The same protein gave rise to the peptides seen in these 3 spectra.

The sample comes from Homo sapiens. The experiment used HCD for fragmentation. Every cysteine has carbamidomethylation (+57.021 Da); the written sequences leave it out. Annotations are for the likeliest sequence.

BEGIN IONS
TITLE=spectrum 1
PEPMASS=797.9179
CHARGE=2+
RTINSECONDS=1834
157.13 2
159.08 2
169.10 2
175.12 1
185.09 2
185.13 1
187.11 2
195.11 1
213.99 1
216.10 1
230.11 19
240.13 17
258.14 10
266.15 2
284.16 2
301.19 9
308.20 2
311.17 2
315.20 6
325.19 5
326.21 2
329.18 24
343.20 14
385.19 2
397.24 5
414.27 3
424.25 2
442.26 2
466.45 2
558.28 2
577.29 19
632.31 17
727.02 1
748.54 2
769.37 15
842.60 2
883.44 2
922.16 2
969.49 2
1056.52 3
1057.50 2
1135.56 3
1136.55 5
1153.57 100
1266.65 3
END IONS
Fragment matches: y(1) +R (175.12), y(6) (632.31), y(7) +H (769.37), y(9) +SI (969.49), y(10) +S (1056.52), y(11) +P (1153.57), y(11)(2+) (577.29), y(12) +I (1266.65), b(2) +VS (187.11), b(3) +A (258.14), b(4) +A (329.18), b(5) +I (442.26), y(11)-H2O (1135.56), y(11)-NH3 (1136.55), b(2)-H2O (169.10), b(3)-H2O (240.13), b(4)-H2O (311.17), b(5)-H2O (424.25), a(4) (301.19), a(5) (414.27), internal AI-CO (157.13), internal SA (159.08), internal PS (185.09), internal AI (185.13), internal GSA (216.10), internal SAA (230.11), internal SAAI (343.20)
Peptide call: VSAAIPSSIHGSANQR
Estimated probability: 99%

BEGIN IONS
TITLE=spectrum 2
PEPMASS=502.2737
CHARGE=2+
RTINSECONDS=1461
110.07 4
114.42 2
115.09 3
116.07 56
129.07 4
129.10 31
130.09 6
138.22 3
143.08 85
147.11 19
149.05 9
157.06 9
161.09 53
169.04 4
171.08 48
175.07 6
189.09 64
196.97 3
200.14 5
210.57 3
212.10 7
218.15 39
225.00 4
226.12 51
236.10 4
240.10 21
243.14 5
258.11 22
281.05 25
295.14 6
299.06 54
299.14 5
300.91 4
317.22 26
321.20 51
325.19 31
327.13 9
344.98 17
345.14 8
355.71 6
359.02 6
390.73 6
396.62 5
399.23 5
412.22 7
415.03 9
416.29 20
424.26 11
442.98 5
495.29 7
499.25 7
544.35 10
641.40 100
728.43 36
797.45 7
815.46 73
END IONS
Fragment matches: y(1) +K (147.11), y(2) +A (218.15), y(3) +V (317.22), y(4) +V (416.29), y(5) +Q (544.35), y(6) +P (641.40), y(6)(2+) (321.20), y(7) +S (728.43), y(8) +S (815.46), b(2) +ST (189.09), y(1)-H2O (129.10), y(1)-NH3 (130.09), y(2)-H2O (200.14), y(7)-H2O(2+) (355.71), y(8)-H2O (797.45), y(8)-H2O(2+) (399.23), b(2)-H2O (171.08), b(3)-H2O (258.11), b(4)-H2O (345.14), a(2) (161.09), internal SS-H2O (157.06), internal SS (175.07), internal PQ (226.12), internal PQV (325.19), internal SPQV (412.22), internal PQVV (424.26), internal PQVVA (495.29)
Peptide call: STSSPQVVAK
Estimated probability: 99%

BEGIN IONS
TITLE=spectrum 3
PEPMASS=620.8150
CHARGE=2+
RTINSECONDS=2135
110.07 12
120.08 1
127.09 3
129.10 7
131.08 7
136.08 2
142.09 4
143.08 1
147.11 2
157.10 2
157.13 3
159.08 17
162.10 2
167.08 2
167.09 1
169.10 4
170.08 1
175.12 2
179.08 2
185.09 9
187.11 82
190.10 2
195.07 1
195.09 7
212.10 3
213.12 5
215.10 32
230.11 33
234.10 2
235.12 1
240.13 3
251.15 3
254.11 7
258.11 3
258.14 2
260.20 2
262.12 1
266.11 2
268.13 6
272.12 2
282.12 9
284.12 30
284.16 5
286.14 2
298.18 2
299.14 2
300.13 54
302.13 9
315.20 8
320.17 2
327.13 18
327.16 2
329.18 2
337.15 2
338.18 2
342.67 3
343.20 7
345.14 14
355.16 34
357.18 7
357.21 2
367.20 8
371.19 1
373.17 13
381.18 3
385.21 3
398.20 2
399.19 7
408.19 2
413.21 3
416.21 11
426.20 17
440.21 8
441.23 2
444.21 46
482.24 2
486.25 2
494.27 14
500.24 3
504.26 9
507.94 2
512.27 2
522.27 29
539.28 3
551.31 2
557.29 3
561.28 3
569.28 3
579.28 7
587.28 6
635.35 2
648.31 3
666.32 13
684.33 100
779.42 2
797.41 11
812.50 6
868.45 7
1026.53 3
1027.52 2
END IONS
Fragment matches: y(3) +HGS (300.13), y(4) +I (413.21), y(5) +S (500.24), y(6) +S (587.28), y(7) +P (684.33), y(7)(2+) (342.67), y(8) +I (797.41), y(9) +A (868.45), y(11) +SA (1026.53), b(2) +N(deam)V (215.10), b(3) +S (302.13), b(4) +A (373.17), b(5) +A (444.21), b(6) +I (557.29), y(3)-H2O (282.12), y(5)-H2O (482.24), y(7)-H2O (666.32), b(3)-H2O (284.12), b(4)-H2O (355.16), b(5)-H2O (426.20), b(6)-H2O (539.28), a(2) (187.11), a(5) (416.21), internal SA-CO (131.08), internal AA (143.08), internal PS-CO (157.10), internal SA (159.08), internal PS-H2O (167.08), internal HG-CO (167.09), internal PS (185.09), internal HG (195.09), internal SAA-H2O (212.10), internal SAA (230.11), internal VSA-H2O (240.13), internal IH (251.15), internal PSS-H2O (254.11), internal VSA (258.14), internal PSS (272.12), internal IPS (298.18), internal VSAA (329.18), internal SIH (338.18), internal SAAI (343.20), internal IPSS (385.21), internal PSSIH (522.27), internal PSSIHG (579.28), Imm-H (110.07)
Peptide call: N(deam)VSAAIPSSIHGS
Estimated probability: 99%

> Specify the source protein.
V-set and transmembrane domain-containing protein 2A (VSTM2A, Q8TAG5).

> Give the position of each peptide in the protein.
NVSAAIPSSIHGS (175-187), VSAAIPSSIHGSANQR (176-191), STSSPQVVAK (194-203).

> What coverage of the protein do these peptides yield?
Of the 236 residues in the protein, the peptides cover 27, or 11%.